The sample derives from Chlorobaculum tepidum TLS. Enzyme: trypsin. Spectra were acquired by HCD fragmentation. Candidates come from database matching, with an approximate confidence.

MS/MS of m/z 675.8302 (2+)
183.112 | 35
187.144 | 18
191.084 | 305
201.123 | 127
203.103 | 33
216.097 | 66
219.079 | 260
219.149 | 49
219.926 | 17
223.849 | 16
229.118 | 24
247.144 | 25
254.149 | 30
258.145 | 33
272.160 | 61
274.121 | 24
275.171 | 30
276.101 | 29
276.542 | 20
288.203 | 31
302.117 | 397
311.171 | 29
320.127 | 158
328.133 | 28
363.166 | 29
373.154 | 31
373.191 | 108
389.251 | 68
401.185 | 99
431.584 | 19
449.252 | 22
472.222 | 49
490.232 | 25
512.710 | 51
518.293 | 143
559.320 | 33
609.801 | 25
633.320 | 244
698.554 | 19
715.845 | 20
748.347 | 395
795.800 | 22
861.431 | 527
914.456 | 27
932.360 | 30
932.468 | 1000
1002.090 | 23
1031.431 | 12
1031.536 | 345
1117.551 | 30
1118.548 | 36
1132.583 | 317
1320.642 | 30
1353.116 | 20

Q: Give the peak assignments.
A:
183.11  internal-TV-H2O
191.08  a2+
201.12  internal-TV
219.08  b2+
229.12  internal-LD
254.15  internal-TVA-H2O
272.16  internal-TVA
288.20  y2+
302.12  b3-H2O+
320.13  b3+
389.25  y3+
401.19  b4-H2O+
472.22  b5-H2O+
490.23  b5+
518.29  y4+
633.32  y5+
748.35  y6+
861.43  y7+
914.46  y8-H2O+
932.47  y8+
1031.54  y9+
1132.58  y10+

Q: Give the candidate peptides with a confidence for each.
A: SMTVALDDETIR
Confidence in the match: 99%

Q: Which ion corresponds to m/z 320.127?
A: Ion b3+ is the peak at m/z 320.127: the first 3 residues (SMT), charge 1+.

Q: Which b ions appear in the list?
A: b2, b3 and b5.

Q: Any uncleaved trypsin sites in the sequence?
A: No.

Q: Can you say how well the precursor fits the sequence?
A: The m/z calculates to 675.8321, so the error is -2.8 ppm.